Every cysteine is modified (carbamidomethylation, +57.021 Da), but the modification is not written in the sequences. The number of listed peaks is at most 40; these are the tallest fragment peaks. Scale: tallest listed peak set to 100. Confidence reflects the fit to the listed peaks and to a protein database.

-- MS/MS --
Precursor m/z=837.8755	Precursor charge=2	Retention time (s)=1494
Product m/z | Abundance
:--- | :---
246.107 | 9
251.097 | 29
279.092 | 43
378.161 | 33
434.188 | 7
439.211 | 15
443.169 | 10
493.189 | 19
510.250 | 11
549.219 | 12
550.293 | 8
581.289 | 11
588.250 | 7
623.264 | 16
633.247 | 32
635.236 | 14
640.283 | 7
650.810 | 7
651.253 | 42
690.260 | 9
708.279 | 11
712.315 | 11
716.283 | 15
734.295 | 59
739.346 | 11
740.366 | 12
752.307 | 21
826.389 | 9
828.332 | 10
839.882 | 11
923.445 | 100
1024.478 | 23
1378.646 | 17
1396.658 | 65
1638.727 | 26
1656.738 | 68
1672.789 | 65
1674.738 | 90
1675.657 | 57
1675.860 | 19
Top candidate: DYVDGTTPSGTAAYEK
Confidence: confident, 99%
Modified residues: none | Elemental formula: C72H107N17O29 | Calculated monoisotopic mass: 1673.7421 Da | Precursor error: -3.3 ppm | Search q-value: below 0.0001 | Measured neutral mass: 1673.736 Da
Annotation: internal SGT at 246.11; a2 at 251.10; b2 at 279.09; b3 at 378.16; y3 at 439.21; b4 at 493.19; y4 at 510.25; y5 at 581.29; a6 at 623.26; b6-H2O at 633.25; y13-H2O^2 at 640.28; b6 at 651.25; b7-H2O at 734.30; y7 at 739.35; b7 at 752.31; y8 at 826.39; y9 at 923.45; y10 at 1024.48; y14-H2O at 1378.65; y14 at 1396.66; precursor at 1674.74

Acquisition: Digestion enzyme: trypsin.